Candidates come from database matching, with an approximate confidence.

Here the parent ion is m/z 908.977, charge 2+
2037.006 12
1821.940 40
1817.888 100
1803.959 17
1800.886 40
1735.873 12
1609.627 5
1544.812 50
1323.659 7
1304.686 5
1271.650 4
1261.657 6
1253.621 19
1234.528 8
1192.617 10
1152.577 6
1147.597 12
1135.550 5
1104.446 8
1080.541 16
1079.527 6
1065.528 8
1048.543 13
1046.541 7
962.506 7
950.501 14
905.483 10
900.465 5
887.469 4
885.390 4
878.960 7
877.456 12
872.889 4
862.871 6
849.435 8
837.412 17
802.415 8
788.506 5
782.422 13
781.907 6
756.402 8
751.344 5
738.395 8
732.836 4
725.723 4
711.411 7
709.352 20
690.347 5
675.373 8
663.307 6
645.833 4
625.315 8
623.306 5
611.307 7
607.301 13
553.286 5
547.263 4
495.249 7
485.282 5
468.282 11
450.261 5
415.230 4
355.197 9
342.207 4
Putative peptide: TLQ[Ammonia-loss]GLEIELQSQLSM[Oxidation]K
ID confidence: 0.20
Alternative assignments: TIQ[Ammonia-loss]GLEIELQSQLSM[Oxidation]K (0.20)
Fragment annotation for the first candidate: b6-H2O 607.301, b6 625.315, y6 709.352, b7 738.395, y7 837.412, b8-H2O 849.435, prec-NH3++ 900.465, y8 950.501, b9-H2O 962.506, y9 1079.527, y10 1192.617, b12 1323.659

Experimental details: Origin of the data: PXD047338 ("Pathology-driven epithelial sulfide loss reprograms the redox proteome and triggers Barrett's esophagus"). The sample comes from Homo sapiens. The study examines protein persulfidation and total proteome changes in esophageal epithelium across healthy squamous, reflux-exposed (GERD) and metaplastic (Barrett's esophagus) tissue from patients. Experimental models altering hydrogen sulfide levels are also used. The sample: material: esophageal biopsy. Proteins were digested with trypsin. The mass spectrometer used for acquisition was timsTOF Pro 2.